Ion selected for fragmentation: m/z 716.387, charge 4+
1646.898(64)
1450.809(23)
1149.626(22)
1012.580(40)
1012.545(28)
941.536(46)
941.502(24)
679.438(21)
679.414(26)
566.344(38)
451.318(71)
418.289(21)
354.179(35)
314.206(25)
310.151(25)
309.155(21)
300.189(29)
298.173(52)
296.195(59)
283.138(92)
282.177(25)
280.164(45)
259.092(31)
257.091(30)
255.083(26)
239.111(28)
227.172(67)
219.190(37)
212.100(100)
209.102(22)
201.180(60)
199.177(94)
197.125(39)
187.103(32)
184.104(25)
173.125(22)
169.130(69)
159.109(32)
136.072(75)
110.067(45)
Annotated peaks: 451.318 [y1], 566.344 [y2], 679.438 [y3], 941.536 [y5], 1012.545 [y6], 1149.626 [y7], 1450.809 [y10], 1646.898 [y12], 227.172 [b2], 314.206 [b3], 296.195 [b3-H2O], 199.177 [a2], 280.164 [internal-PVT-H2O], 283.138 [internal-PNA], 298.173 [internal-PVT], 300.189 [internal-LSV], 310.151 [internal-THA], 354.179 [internal-PNAA]
Peptide: ILSVISSYPNAAPVTVTHAFDLDK[+304.2054] - fairly high, 90%
Formula: C124[13C]7H208N31[15N]O39; Intensity explained: 50%; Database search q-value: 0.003; Observed mass: 2861.519 Da

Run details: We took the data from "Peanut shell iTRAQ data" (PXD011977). The sample originates from Arachis hypogaea. The protease used was trypsin. Spectra from TripleTOF 5600.